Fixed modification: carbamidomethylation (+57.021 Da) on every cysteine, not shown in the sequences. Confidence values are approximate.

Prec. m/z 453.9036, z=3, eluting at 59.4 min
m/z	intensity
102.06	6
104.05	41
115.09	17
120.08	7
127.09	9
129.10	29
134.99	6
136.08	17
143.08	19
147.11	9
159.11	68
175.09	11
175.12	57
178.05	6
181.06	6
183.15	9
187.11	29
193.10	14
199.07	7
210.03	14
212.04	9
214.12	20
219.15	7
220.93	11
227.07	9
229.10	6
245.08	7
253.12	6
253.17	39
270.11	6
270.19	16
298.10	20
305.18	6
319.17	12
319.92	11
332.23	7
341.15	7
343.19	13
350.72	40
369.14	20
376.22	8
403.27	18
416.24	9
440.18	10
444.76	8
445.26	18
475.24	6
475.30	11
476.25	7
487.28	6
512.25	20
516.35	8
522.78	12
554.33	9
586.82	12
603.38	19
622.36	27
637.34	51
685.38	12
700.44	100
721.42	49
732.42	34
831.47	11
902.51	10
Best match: EDAAAAMPSIAGKK - almost certain
Formula: C57H98N16O20S
Precursor mass error: +1.9 ppm
Backbone bonds with an ion: 10 of 13
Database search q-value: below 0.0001
Taxon: Pseudomonas aeruginosa
Fragment annotation:
102.06	6	a1
104.05	41	M immonium
115.09	17	none
120.08	7	none
127.09	9	none
129.10	29	y1-H2O
134.99	6	none
136.08	17	none
143.08	19	none
147.11	9	y1
159.11	68	none
175.09	11	none
175.12	57	none
178.05	6	none
181.06	6	none
183.15	9	none
187.11	29	none
193.10	14	none
199.07	7	none
210.03	14	none
212.04	9	none
214.12	20	internal-AAA
219.15	7	none
220.93	11	none
227.07	9	b2-H2O
229.10	6	none
245.08	7	b2
253.12	6	none
253.17	39	none
270.11	6	none
270.19	16	none
298.10	20	b3-H2O
305.18	6	none
319.17	12	none
319.92	11	none
332.23	7	y3
341.15	7	none
343.19	13	none
350.72	40	y7++
369.14	20	b4-H2O
376.22	8	none
403.27	18	y4
416.24	9	y8++
440.18	10	b5-H2O
444.76	8	none
445.26	18	none
475.24	6	none
475.30	11	none
476.25	7	none
487.28	6	y10++
512.25	20	none
516.35	8	y5
522.78	12	none
554.33	9	internal-PSIAGK
586.82	12	none
603.38	19	y6
622.36	27	none
637.34	51	none
685.38	12	none
700.44	100	y7
721.42	49	none
732.42	34	none
831.47	11	y8
902.51	10	y9

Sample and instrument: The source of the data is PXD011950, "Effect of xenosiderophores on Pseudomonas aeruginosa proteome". Derived from Pseudomonas aeruginosa PAO1. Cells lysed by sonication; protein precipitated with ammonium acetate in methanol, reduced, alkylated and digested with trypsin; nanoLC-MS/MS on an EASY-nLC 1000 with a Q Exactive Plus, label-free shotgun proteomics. Experimental condition: strain: PAO1; material: cell lysate; medium: iron-starvation medium. Proteolysis was carried out with trypsin.